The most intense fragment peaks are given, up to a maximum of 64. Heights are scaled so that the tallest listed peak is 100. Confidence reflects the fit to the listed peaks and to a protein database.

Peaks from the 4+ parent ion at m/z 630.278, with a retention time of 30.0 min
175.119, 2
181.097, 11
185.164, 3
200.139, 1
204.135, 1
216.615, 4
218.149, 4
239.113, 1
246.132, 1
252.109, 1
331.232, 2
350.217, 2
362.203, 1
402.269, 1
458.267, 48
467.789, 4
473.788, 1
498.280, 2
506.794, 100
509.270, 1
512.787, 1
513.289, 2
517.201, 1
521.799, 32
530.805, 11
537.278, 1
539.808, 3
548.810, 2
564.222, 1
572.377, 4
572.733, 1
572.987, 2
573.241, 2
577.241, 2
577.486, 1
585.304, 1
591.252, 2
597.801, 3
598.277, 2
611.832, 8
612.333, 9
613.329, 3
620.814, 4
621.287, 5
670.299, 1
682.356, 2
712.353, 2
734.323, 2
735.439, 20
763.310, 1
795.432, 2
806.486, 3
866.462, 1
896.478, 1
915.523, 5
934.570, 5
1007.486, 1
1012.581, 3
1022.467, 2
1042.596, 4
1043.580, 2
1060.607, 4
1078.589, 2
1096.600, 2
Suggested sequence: LVHTYDEHSEQVNC[Carbamidomethyl]C[Carbamidomethyl]HFTNK, probability 0.60 / something else, probability 0.40
Measured neutral mass: 2517.083 Da
Annotated peaks:
185.164 → a2
246.132 → y4-18^2
350.217 → b3
362.203 → y3
509.270 → y4
577.241 → y18^4
670.299 → b11^2

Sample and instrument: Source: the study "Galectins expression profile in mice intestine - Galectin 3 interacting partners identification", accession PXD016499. Sampled organism(s): Mus musculus. Recorded for this sample: strain: C57BL/6; material: jejunum enterocytes. The proteins had been digested by trypsin. The technique used to fragment the peptides was HCD.